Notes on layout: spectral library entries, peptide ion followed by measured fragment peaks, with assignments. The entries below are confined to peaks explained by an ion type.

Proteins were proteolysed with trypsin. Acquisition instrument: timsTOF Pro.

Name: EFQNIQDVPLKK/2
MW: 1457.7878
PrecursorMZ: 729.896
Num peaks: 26
249.120 16 a2
339.233 13 internal PLK
387.163 16 b3-H2O
405.178 9 b3
485.338 100 y4
501.199 24 b4-H2O
519.226 6 b4
582.838 15 y10-H2O^2
583.329 22 y10-NH3^2
584.407 33 y5
591.842 12 y10^2
604.300 11 a5
614.289 32 b5-H2O
615.269 11 b5-NH3
632.294 8 b5
699.432 26 y6
720.890 30 prec-H2O^2
742.342 8 b6-H2O
810.462 17 y7-NH3
827.488 69 y7
875.370 9 b7
940.573 24 y8
974.456 9 b8
1037.588 11 y9-NH3
1054.617 36 y9
1164.654 6 y10-H2O
Confidence: very high, 99%

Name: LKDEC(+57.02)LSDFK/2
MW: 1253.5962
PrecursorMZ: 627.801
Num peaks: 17
294.177 32 y2
339.199 6 b3-H2O
340.181 7 b3-NH3
405.104 12 internal DEC(+57.02)
476.179 12 internal C(+57.02)LSD
486.250 15 b4
496.230 13 y4
562.737 8 y9-NH3^2
571.257 100 y9^2
609.319 33 y5
769.348 28 y6
898.384 31 y7
961.422 15 b8
995.395 7 y8-H2O
1013.413 90 y8
1014.417 96 y8 13C
1141.522 15 y9
Confidence: very high, 99%

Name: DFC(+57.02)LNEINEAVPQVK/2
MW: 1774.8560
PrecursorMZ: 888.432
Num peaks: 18
374.233 6 y3
388.159 6 internal C(+57.02)LN
395.134 3 a3
423.136 6 b3
471.287 100 y4
536.210 5 b4
570.356 4 y5
757.382 7 y13^2
762.267 4 b6-NH3
779.312 6 b6
875.351 4 b7-NH3
884.470 15 y8
892.387 6 b7
997.560 13 y9
1126.620 4 y10
1127.619 5 y10 13C
1240.649 4 y11
1305.557 5 b11
Confidence: very high, 99%